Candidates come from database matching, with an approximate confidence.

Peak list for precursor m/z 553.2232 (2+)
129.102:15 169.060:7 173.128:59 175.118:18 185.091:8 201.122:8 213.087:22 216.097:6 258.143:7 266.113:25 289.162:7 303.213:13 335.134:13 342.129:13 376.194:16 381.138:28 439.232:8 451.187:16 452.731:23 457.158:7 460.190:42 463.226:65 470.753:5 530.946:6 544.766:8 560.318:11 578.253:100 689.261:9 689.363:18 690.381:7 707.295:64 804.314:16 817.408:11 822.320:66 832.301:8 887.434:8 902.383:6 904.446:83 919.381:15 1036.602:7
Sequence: EGPDEDSSNR [near certain]
Mods: none
Elemental formula: C41H64N14O22
Precursor error: -0.1 ppm
Matched intensity: 61%
Cleavages seen: 8 of 9
Protein's organism: Homo sapiens
Specificity: one end was not made by the enzyme
Ions assigned: 169.060 is b2-H2O | 175.118 is y1 | 185.091 is int(PD-CO) | 213.087 is int(PD) | 266.113 is b3-H2O | 289.162 is y2 | 342.129 is int(PDE) | 376.194 is y3 | 381.138 is b4-H2O | 451.187 is y8-H2O^2 | 457.158 is int(PDED) | 460.190 is y8^2 | 463.226 is y4 | 578.253 is y5 | 707.295 is y6 | 804.314 is y7-H2O | 822.320 is y7 | 919.381 is y8

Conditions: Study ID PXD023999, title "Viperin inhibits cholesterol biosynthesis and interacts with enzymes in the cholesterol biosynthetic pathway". The sample was sourced from Homo sapiens. Conditions of this sample: strain: HEK293T; material: cells; genotype: 3x-FLAG empty vector; treatment: anti-FLAG pull-down; extract: anti-FLAG immunoprecipitation. The proteins had been digested by trypsin. Spectra were recorded on Orbitrap Fusion using HCD fragmentation.